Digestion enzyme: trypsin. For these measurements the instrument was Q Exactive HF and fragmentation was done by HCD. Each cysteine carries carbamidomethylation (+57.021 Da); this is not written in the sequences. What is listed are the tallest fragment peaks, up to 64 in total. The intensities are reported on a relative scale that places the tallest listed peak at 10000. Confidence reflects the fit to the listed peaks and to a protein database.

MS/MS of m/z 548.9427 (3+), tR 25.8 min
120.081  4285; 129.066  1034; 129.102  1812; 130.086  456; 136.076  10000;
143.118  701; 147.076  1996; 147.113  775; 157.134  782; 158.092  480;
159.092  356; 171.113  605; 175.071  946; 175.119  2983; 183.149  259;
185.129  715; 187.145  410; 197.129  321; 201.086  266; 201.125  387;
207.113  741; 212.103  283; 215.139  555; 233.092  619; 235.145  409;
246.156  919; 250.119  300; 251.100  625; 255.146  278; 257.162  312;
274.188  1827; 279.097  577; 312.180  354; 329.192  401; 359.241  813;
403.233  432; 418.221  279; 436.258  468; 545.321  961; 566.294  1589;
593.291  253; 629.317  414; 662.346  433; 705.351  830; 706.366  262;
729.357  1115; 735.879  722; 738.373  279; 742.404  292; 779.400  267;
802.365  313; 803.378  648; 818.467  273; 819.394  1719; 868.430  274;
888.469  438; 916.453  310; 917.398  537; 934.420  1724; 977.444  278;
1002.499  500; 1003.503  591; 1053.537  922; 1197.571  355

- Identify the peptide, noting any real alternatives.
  {"SSFNRPNLYYEVR": 0.99}

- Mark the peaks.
  imm(F) at 120.081, imm(Y) at 136.076, a2 at 147.076, y1-NH3 at 158.092, b2 at 175.071, y1 at 175.119, int. PN at 212.103, y2-NH3 at 257.162, y2 at 274.188, y3 at 403.233, int. FNR at 418.221, y4 at 566.294, y10++ at 662.346, y5 at 729.357, y11++ at 735.879, y12++ at 779.400, b7 at 803.378, y8 at 1053.537

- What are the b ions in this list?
  b2 and b7.

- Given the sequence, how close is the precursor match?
  The expected m/z is 548.9425, making the error +0.4 ppm.